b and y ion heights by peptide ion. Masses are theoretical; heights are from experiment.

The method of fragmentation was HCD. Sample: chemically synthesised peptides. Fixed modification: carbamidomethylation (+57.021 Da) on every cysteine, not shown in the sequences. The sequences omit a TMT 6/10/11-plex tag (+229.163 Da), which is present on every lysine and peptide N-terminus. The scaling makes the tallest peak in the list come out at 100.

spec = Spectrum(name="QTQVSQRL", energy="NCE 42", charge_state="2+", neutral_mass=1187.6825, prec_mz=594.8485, mz_values=np.array([132.102, 288.203, 358.229, 416.262, 459.276, 503.294, 529.301, 587.335, 602.362, 686.403, 730.421, 773.435, 831.468, 901.494]), intensity_values=np.array([5, 9, 55, 7, 30, 14, 20, 100, 9, 51, 13, 27, 30, 14]), ion=["y1", "y2", "b1", "y3", "b2", "y4", "b7(2+)", "b3", "y5", "b4", "y6", "b5", "y7", "b6"])

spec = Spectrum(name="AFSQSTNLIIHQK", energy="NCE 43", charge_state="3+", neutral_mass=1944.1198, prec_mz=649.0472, mz_values=np.array([301.207, 321.200, 376.276, 377.742, 448.276, 504.334, 535.308, 641.393, 663.366, 750.398, 754.477, 851.446, 867.561, 965.489, 980.645, 1078.573, 1191.657]), intensity_values=np.array([24, 33, 78, 2, 35, 100, 32, 58, 43, 24, 25, 20, 6, 64, 1, 19, 5]), ion=["b1", "y3(2+)", "y1", "y4(2+)", "b2", "y2", "b3", "y3", "b4", "b5", "y4", "b6", "y5", "b7", "y6", "b8", "b9"])

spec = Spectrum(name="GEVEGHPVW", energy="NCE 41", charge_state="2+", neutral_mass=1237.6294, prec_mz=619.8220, mz_values=np.array([205.097, 287.192, 304.166, 401.218, 416.234, 419.716, 468.243, 515.303, 644.345, 701.367, 838.426]), intensity_values=np.array([9, 4, 7, 2, 32, 9, 2, 21, 48, 100, 11]), ion=["y1", "b1", "y2", "y3", "b2", "b6(2+)", "b7(2+)", "b3", "b4", "b5", "b6"])

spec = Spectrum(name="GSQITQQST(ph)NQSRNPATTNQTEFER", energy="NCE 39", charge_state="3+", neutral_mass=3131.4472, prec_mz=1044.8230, mz_values=np.array([175.119, 287.192, 304.162, 374.224, 451.230, 502.282, 580.273, 615.366, 681.320, 716.414, 844.473, 863.410, 889.924, 920.431, 923.422, 946.946, 968.957, 972.531, 1004.476, 1024.469, 1059.563, 1125.517, 1196.554, 1293.607, 1354.620]), intensity_values=np.array([100, 24, 9, 24, 48, 87, 13, 76, 16, 51, 40, 34, 6, 44, 15, 9, 8, 37, 21, 51, 18, 10, 9, 31, 7]), ion=["y1", "b1", "y2", "b2", "y3", "b3", "y4", "b4", "y5", "b5", "b6", "b13(2+)", "y15(2+)", "b14(2+)", "y7", "y16(2+)", "b15(2+)", "b7", "b16(2+)", "y8", "b8", "y9", "y10", "y11", "b10"])

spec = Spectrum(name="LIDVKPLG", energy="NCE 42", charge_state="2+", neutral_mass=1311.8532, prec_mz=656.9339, mz_values=np.array([189.123, 286.176, 343.254, 456.338, 514.349, 562.876, 571.365, 619.418, 643.434, 670.434, 742.502, 857.529, 970.613]), intensity_values=np.array([2, 11, 53, 23, 23, 4, 100, 3, 28, 26, 13, 7, 6]), ion=["y2", "y3", "b1", "b2", "b5(2+)", "b6(2+)", "b3", "b7(2+)", "y4", "b4", "y5", "y6", "y7"])

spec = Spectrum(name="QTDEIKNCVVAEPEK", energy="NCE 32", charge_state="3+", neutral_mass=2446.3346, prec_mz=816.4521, mz_values=np.array([301.689, 358.229, 376.276, 459.276, 505.318, 574.303, 587.348, 602.371, 644.369, 703.346, 724.384, 731.414, 773.919, 802.451, 823.453, 858.971, 873.005, 901.519, 923.493, 937.526, 972.019, 995.040, 1000.588, 1036.540, 1045.564, 1160.618, 1173.688, 1274.661, 1447.762, 1546.830, 1645.898, 1716.935, 1845.978]), intensity_values=np.array([3, 16, 28, 4, 4, 32, 16, 100, 14, 12, 42, 20, 56, 47, 57, 36, 11, 29, 69, 25, 2, 6, 7, 9, 18, 6, 2, 5, 1, 2, 1, 2, 2]), ion=["y3(2+)", "b1", "y1", "b2", "y2", "b3", "b6(2+)", "y3", "b7(2+)", "b4", "b8(2+)", "y4", "b9(2+)", "y5", "b10(2+)", "b11(2+)", "y11(2+)", "y6", "b12(2+)", "y12(2+)", "b13(2+)", "y13(2+)", "y7", "b14(2+)", "y14(2+)", "y8", "b6", "y9", "b8", "b9", "b10", "b11", "b12"])